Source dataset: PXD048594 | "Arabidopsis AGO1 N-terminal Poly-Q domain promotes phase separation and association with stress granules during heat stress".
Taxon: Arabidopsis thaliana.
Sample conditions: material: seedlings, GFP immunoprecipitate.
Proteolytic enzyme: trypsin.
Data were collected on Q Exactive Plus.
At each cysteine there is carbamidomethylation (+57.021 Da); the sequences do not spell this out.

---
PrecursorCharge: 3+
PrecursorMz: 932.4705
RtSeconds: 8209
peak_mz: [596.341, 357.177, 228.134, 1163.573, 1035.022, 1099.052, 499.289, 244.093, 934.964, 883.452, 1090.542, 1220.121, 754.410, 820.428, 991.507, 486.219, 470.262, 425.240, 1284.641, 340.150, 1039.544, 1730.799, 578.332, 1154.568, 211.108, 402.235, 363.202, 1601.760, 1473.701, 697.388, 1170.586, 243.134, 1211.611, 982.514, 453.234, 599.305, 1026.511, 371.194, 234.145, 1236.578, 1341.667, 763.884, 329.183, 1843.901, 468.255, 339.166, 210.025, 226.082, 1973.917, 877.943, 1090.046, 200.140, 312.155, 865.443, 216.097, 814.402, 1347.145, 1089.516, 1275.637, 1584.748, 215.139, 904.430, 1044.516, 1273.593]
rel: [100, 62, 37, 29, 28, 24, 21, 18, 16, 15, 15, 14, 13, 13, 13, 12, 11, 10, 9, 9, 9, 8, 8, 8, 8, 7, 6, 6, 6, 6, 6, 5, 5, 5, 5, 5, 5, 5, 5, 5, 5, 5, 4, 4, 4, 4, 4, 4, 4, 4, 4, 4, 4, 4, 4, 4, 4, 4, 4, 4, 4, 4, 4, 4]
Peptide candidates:
- INELEQSINDLRAEMGVEGTPPPASK (high)
Modified residues: none
Monoisotopic mass: 2794.3807 Da
Error: +3.2 ppm
Intensity explained: 89%
Cleavages seen: 21 of 25
Assigned peaks: 596.341 is y6, 357.177 is b3, 228.134 is b2, 1163.573 is y22²⁺, 1035.022 is y20²⁺, 1099.052 is y21²⁺, 499.289 is y5, 244.093 is internal NE, 934.964 is y18²⁺, 883.452 is y9, 1090.542 is y21-NH3²⁺, 1220.121 is y23²⁺, 754.410 is y8, 820.428 is y16²⁺, 991.507 is y19²⁺, 486.219 is internal NELE, 470.262 is b4, 1284.641 is y24²⁺, 340.150 is b3-NH3, 1039.544 is y11, 578.332 is y6-H2O, 1154.568 is y22-H2O²⁺, 211.108 is b2-NH3, 402.235 is y4, 363.202 is internal PPPA, 697.388 is y7, 1170.586 is y12, 243.134 is internal EL, 1211.611 is y23-NH3²⁺, 982.514 is y10, 453.234 is b4-NH3, 599.305 is b5, 1026.511 is y20-NH3²⁺, 371.194 is internal LEQ, 234.145 is y2, 1341.667 is y25²⁺, 763.884 is y15²⁺, 329.183 is a3, 339.166 is b3-H2O, 226.082 is internal NE-H2O, 877.943 is y17²⁺, 1090.046 is y21-H2O²⁺, 200.140 is a2, 865.443 is y9-H2O, 216.097 is internal QS, 814.402 is b7, 1275.637 is y24-H2O²⁺, 215.139 is internal EL-CO